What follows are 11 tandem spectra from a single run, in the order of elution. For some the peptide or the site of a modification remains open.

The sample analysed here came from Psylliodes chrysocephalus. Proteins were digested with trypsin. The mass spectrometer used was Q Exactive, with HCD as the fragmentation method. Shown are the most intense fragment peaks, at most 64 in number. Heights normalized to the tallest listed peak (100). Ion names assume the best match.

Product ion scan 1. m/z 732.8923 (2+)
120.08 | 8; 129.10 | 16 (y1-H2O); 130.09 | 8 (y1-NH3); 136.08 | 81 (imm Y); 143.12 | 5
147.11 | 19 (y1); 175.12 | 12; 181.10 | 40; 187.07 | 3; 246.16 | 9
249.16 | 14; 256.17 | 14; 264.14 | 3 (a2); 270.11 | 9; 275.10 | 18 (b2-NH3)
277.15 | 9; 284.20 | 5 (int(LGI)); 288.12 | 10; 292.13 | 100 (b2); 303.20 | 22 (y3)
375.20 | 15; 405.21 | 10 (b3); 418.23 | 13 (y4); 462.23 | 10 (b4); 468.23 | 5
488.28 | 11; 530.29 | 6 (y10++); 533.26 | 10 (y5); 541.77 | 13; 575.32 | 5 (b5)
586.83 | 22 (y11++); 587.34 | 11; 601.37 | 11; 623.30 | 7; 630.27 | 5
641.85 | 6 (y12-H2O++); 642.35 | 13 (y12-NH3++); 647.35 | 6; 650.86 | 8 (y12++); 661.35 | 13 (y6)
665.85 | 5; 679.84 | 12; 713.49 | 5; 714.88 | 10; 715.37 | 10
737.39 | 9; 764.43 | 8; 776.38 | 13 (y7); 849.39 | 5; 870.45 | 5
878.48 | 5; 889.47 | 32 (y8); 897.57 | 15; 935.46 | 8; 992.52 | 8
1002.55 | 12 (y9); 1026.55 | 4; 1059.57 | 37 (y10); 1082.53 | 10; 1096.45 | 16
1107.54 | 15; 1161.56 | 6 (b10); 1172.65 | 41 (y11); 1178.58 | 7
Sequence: YQLGIIDKDDGVK with an M+1 precursor
Certainty: almost certain
Also possible: none in contention

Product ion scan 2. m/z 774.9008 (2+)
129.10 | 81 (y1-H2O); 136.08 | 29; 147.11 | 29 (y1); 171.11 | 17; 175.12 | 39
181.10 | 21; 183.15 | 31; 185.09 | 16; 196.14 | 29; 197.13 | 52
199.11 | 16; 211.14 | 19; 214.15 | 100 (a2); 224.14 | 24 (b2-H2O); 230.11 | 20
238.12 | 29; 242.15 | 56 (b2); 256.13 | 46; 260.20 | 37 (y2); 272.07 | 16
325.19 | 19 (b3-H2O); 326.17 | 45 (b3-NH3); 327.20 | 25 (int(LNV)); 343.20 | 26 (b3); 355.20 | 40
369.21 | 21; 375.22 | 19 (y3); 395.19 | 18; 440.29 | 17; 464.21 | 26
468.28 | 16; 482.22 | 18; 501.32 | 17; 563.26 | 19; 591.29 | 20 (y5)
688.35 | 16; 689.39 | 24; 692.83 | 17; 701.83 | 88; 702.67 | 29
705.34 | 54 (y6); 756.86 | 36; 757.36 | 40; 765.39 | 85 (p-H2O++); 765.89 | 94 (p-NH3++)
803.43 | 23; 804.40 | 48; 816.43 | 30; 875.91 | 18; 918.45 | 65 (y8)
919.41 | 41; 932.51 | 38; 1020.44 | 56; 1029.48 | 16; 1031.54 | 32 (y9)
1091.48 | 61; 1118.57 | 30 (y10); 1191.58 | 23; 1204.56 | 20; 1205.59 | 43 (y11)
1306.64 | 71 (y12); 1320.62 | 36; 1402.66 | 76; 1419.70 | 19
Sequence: QLTSSLNVNSEDLK with an M+1 precursor
Certainty: almost certain
Also possible: none in contention

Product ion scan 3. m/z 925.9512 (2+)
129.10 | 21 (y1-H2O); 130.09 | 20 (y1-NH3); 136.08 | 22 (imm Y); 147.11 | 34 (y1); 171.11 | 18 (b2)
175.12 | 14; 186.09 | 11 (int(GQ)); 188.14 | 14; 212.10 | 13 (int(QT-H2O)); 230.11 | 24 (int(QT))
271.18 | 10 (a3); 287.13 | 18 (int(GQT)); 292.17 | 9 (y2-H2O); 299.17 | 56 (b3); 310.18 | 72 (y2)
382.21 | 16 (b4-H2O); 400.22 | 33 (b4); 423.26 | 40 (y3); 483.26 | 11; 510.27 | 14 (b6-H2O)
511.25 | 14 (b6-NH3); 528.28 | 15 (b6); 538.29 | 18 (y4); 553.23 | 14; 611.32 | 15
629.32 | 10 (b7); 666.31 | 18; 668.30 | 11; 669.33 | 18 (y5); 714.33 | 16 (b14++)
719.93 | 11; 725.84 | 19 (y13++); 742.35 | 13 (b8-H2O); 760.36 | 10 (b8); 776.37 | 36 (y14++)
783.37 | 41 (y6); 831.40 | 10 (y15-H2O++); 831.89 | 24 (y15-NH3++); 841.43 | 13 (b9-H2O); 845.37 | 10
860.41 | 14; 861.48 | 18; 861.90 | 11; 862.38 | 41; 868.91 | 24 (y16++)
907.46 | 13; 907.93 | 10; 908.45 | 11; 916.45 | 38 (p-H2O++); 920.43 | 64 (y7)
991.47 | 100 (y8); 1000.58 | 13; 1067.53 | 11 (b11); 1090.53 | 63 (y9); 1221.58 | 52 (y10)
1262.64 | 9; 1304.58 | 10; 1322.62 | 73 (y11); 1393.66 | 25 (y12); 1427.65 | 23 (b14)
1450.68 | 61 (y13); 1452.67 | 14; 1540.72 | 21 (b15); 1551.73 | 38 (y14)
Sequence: LGQTGATMVAHNMDLYK with an M+1 precursor
Certainty: almost certain
Also possible: none in contention

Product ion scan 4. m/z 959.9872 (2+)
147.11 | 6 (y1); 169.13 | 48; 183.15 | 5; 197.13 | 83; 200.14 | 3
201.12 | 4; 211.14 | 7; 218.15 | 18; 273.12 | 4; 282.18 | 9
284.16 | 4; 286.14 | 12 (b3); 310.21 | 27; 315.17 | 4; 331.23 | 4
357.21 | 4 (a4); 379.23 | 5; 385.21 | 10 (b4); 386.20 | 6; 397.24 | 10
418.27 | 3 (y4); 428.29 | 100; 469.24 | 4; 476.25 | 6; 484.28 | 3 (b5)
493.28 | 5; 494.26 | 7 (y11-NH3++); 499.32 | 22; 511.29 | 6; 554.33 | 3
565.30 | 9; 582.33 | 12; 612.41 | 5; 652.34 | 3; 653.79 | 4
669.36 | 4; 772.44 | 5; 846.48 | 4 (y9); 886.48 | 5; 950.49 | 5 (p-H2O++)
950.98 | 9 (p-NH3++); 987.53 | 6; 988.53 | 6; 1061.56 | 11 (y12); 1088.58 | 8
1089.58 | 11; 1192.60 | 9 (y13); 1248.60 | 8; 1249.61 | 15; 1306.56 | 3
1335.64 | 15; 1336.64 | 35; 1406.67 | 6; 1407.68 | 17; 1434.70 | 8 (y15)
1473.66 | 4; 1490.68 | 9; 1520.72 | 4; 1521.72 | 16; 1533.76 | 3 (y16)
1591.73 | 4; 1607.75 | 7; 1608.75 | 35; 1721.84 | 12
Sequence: VGEVVNQMGSASAAAQGLTK with an M+1 precursor
Certainty: more likely than not
Also possible: none in contention

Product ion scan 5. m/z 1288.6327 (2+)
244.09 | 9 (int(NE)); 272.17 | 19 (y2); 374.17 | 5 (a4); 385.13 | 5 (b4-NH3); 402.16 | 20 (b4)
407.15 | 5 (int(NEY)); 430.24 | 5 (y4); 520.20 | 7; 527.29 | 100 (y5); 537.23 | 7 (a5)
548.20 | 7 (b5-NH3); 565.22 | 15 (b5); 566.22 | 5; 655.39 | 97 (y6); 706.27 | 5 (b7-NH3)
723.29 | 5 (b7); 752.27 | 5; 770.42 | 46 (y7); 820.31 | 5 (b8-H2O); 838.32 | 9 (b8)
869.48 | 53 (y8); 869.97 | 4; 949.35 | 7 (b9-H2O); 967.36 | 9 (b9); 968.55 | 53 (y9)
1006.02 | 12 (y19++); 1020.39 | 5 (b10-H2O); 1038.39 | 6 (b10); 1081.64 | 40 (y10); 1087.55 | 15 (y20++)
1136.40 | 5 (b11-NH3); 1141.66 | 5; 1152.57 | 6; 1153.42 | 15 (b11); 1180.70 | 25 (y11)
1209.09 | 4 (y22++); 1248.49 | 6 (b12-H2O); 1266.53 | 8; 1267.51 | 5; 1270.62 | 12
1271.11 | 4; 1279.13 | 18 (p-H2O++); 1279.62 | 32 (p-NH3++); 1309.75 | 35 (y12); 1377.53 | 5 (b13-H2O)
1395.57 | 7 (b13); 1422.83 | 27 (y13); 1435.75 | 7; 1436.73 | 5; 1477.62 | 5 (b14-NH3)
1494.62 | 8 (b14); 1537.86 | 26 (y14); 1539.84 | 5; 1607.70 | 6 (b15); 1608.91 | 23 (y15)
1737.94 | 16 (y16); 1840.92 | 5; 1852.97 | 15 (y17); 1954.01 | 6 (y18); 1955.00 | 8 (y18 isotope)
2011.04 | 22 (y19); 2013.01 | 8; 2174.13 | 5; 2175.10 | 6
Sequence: ASNEYGTDEADIEVIVVDKPGTPR with an M+1 precursor
Certainty: almost certain
Also possible: none in contention

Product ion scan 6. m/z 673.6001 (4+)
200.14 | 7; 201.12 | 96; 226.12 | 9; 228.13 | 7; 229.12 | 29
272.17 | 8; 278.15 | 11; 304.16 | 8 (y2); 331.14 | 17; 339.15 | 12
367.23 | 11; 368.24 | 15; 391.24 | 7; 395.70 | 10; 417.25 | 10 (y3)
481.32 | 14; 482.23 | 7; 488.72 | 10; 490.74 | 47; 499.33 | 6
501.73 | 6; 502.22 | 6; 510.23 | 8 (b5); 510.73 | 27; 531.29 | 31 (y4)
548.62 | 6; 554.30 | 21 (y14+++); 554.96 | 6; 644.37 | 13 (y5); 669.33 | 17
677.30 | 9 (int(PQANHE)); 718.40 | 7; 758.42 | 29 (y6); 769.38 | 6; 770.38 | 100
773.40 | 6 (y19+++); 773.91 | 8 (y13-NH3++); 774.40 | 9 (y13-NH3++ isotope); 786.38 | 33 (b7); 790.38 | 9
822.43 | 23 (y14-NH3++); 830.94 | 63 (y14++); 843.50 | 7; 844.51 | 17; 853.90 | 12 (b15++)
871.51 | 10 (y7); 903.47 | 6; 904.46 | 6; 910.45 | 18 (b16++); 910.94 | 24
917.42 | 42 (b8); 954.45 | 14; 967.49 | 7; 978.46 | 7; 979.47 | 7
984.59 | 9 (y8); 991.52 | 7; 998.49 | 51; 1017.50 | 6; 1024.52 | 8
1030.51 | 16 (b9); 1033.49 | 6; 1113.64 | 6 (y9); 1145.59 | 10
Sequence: ADSVHYLMLPQANHELINLNIER with an M+1 precursor
Certainty: almost certain
Also possible: none in contention

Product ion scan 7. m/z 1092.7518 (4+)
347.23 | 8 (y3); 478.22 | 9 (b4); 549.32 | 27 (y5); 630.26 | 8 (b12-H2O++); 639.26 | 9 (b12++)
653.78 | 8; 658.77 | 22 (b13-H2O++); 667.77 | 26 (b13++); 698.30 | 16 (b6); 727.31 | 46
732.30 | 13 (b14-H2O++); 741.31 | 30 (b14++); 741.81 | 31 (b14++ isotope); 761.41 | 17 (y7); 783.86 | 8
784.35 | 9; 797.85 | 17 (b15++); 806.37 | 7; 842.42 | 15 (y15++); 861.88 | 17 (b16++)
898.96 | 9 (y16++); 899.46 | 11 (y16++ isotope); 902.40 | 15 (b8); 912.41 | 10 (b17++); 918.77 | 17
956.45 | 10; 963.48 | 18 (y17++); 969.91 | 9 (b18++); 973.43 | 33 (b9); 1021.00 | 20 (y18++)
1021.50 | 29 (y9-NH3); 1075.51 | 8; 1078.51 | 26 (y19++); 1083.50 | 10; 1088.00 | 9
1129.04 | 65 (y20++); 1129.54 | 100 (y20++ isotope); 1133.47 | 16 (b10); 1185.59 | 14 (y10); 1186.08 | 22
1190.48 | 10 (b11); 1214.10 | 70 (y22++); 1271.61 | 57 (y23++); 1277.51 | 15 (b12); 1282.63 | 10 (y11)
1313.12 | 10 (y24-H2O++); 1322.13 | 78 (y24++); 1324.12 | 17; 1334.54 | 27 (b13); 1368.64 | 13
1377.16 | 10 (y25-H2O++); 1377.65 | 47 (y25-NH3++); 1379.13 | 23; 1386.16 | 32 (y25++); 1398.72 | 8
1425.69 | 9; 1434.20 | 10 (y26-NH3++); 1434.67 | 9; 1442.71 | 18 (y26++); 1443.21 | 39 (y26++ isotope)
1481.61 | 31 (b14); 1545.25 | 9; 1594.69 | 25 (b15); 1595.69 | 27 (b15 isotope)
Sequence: WGPHGYGFAC(+57.02)GSGFLQTDGLTDDEISASRPFYNPDTTSIK with an M+3 precursor
Certainty: almost certain
Also possible: none in contention

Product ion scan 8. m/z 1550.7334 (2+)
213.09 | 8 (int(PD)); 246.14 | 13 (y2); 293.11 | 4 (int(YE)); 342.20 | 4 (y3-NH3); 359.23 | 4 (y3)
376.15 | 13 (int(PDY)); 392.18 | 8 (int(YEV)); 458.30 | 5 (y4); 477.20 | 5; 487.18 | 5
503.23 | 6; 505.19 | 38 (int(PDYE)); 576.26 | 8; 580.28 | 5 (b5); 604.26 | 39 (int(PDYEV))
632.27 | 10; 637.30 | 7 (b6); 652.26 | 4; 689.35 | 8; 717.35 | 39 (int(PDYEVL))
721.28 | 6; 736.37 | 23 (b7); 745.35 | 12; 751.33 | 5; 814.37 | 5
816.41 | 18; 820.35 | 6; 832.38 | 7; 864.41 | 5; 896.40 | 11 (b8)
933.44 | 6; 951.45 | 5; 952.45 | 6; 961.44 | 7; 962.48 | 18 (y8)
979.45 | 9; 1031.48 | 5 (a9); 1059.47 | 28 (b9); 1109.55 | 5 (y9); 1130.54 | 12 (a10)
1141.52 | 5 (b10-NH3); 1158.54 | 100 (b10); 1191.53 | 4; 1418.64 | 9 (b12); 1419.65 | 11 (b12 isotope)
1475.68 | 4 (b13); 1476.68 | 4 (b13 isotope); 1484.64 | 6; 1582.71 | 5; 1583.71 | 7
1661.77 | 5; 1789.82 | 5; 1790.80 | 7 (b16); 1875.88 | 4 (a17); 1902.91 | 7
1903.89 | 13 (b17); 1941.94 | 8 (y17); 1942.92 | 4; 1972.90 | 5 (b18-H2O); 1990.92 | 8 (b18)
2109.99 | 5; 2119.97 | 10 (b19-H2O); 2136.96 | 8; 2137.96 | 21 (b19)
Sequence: VQQSHGVC(+57.02)YVPYGGQ(+0.98)ELSFPDYEVLVQ with an M+1 precursor
Certainty: more likely than not
Also possible: VQQSHGVC(+57.02)YVPYGGQELSFPDYEVLVQ with an M+2 precursor (less likely)

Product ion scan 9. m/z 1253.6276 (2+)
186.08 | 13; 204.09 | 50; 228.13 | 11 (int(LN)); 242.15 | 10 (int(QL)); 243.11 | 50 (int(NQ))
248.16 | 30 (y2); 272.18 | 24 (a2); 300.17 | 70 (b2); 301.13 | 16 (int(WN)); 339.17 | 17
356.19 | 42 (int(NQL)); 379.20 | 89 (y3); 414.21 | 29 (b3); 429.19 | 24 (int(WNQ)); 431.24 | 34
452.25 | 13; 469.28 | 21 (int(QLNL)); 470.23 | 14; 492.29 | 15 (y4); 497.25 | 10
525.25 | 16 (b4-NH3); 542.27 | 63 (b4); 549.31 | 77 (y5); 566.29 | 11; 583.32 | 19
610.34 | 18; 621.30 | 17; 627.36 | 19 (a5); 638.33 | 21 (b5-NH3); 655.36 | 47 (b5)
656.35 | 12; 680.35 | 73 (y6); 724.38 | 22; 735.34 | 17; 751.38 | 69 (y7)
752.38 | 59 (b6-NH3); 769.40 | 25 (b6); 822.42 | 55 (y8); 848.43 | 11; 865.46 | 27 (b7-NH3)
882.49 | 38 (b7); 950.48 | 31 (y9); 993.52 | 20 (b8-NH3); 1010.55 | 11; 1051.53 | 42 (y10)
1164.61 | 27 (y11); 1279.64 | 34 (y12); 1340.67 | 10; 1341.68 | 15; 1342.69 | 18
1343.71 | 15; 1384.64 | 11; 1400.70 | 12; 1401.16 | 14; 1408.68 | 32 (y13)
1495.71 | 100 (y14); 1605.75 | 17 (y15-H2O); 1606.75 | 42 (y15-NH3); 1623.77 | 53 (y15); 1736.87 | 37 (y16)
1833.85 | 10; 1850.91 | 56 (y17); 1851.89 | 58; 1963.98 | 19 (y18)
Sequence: LWNQLNLQSEDLTQAAMGIMTK with an M+1 precursor
Certainty: almost certain
Also possible: none in contention

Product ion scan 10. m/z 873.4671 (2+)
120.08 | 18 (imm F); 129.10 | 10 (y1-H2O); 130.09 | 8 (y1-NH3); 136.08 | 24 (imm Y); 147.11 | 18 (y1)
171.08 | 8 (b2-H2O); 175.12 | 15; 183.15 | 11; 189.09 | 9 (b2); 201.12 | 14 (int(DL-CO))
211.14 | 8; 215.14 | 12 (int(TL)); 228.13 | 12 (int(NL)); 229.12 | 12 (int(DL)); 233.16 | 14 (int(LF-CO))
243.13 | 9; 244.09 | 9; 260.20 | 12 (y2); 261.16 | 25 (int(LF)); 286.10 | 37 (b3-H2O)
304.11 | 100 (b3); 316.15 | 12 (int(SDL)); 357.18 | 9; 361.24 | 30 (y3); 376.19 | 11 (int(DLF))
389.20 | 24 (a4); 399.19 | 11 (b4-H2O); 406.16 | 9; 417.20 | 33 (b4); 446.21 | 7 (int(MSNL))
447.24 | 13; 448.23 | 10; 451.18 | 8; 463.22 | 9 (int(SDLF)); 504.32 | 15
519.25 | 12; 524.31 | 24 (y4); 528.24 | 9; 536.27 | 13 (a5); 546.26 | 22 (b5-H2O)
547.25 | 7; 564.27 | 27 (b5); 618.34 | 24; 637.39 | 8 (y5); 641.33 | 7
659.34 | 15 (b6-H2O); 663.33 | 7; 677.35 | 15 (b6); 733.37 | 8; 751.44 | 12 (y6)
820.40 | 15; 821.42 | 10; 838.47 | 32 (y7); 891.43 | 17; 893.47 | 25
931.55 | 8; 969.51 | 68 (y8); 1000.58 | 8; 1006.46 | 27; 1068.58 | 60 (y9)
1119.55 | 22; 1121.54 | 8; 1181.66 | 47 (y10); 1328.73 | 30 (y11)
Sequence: TSDLFLVMSNLYTLK with an M+1 precursor
Certainty: almost certain
Also possible: none in contention

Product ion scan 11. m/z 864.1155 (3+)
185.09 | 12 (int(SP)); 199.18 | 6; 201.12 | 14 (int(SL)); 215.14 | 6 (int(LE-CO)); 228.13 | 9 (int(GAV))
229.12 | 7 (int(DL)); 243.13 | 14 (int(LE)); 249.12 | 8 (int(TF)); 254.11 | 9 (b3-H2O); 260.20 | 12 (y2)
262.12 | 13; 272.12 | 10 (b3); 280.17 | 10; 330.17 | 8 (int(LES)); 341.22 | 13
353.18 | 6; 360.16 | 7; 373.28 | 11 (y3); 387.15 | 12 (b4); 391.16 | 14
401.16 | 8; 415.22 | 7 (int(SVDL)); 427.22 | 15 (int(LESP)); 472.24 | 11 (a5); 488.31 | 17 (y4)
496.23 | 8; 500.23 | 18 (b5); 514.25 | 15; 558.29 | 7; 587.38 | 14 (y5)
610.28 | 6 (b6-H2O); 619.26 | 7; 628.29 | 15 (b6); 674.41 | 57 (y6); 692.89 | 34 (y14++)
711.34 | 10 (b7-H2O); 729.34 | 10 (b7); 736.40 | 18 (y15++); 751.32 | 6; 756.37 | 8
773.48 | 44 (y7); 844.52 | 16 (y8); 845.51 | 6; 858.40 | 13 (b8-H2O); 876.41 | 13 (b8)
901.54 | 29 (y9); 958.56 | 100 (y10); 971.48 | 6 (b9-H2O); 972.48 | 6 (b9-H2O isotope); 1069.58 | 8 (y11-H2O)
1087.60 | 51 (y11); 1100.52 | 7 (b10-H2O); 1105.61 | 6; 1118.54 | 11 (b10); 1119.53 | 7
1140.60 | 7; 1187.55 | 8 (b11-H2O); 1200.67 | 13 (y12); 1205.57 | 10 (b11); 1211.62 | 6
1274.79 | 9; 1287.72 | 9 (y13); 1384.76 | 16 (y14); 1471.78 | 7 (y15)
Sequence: GVDDLQTFLESPSLEGGAVSVDLLK with an M+1 precursor
Certainty: almost certain
Also possible: none in contention